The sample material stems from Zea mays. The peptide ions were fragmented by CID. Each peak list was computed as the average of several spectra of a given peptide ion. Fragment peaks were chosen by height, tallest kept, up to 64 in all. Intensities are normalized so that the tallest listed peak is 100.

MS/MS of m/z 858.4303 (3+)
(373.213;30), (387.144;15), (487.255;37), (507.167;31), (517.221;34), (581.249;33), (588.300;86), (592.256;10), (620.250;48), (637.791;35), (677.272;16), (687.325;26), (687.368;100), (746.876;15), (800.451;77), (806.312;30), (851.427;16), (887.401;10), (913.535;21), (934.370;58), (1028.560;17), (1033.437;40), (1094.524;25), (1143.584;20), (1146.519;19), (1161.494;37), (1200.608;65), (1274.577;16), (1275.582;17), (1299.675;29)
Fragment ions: 373.213 (y3 +PTR); 487.255 (y4 +N); 588.300 (y5 +T); 687.368 (y6 +V); 800.451 (y7 +L); 913.535 (y8 +L); 1028.560 (y9 +D); 1143.584 (y10 +D); 1200.608 (y11 +G); 1299.675 (y12 +V); 507.167 (b4); 620.250 (b5 +I); 677.272 (b6 +G); 806.312 (b7 +E); 934.370 (b8 +Q); 1033.437 (b9 +V); 1161.494 (b10 +Q); 1274.577 (b11 +I); 592.256 (a5); 387.144 (internal VGDD); 1275.582 (b11 iso1)
First choice: M(+15.99)TEEIGEQVQIVGDDLLVTNPTR - 99%
PTMs: oxidation on M1
Elemental formula: C108H181N29O41S
Intensity explained: 79%
Species: Zea mays